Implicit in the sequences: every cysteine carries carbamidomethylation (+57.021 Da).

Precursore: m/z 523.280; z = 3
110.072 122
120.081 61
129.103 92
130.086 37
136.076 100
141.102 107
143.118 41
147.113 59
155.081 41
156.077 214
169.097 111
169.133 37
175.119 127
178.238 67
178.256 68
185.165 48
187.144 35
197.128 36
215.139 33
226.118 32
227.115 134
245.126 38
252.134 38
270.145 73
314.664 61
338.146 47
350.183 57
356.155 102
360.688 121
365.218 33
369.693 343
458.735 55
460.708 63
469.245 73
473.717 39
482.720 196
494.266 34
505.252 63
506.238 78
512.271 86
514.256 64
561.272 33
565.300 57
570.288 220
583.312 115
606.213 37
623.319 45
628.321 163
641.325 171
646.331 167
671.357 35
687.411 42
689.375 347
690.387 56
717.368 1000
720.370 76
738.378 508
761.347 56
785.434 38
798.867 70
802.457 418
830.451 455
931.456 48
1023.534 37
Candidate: RPTFGSALPATIEAH
ID confidence: firm, 99%
Elemental formula: C70H110N20O21
Share of listed intensity explained: 75%
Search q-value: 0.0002
Observed mass: 1566.818 Da
Specificity: one end was not made by the enzyme
Order not fixed by the main ion series: R1-S6
Fragment annotation: 717.368 [b(7)] | 738.378 [y(7)] | 830.451 [b(8)] | 802.457 [a(8)] | 689.375 [a(7)] | 369.693 [y(7)++] | 570.288 [y(5)] | 156.077 [y(1)] | 641.325 [y(6)] | 646.331 [b(6)] | 628.321 [b(6)-H2O] | 227.115 [y(2)] | 110.072 [imm H] | 360.688 [y(7)-H2O++] | 583.312 [int(PATIEA)] | 169.097 [int(PA)] | 141.102 [int(PA-CO)] | 356.155 [y(3)] | 512.271 [int(PATIE)] | 720.370 [y(7)-H2O] | 469.245 [y(4)] | 270.145 [int(PAT)] | 314.664 [b(6)-H2O++] | 120.081 [imm F] | 350.183 [b(7)-H2O++] | 338.146 [y(3)-H2O] | 623.319 [y(6)-H2O] | 252.134 [int(PAT-H2O)] | 197.128 [int(TI-H2O)] | 671.357 [b(13)++] | 187.144 [int(TI-CO)] | 215.139 [int(TI)] | 226.118 [y(4)-H2O++]

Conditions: Source species: Moorella thermoacetica ATCC 39073. Conditions of this sample: strain: ATCC 39073. Peptides were generated by digestion with trypsin. Instrument: Orbitrap Fusion Lumos, HCD.